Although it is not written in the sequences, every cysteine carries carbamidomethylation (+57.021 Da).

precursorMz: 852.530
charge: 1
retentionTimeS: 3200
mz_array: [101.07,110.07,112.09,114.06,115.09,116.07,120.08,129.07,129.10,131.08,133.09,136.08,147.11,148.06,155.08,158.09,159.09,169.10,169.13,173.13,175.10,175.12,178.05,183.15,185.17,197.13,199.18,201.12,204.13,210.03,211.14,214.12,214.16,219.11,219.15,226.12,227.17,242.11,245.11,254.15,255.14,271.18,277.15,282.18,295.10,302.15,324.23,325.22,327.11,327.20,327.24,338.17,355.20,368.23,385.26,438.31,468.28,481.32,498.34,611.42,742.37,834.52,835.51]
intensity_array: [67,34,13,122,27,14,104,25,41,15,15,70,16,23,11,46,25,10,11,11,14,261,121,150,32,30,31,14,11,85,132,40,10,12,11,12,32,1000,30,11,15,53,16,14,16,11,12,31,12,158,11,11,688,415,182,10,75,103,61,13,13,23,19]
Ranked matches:
1. (+42.01)-AQILPIR, probability 98%
Calculated monoisotopic mass: 851.5229 Da | Explained intensity: 66% | Bonds covered: 5 of 6 | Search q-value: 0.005 | Measured neutral mass: 851.523 Da
Marked peaks: 175.12: y1 +R, 385.26: y3 +PI, 498.34: y4 +L, 611.42: y5 +I, 114.06: b1 +(+42.01)-A, 242.11: b2 +Q, 355.20: b3 +I, 468.28: b4 +L, 481.32: y4-17, 214.12: a2, 327.20: a3, 834.52: precursor-18, 835.51: precursor-17, 183.15: internal LP-28, 211.14: internal LP, 324.23: internal ILP, 101.07: Q immonium, 112.09: R-17 immonium

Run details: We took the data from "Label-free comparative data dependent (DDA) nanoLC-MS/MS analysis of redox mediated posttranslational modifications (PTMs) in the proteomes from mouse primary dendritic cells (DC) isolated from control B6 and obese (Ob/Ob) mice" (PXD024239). The material is from Mus musculus. The proteins were cleaved with trypsin. Instrument = Q Exactive HF.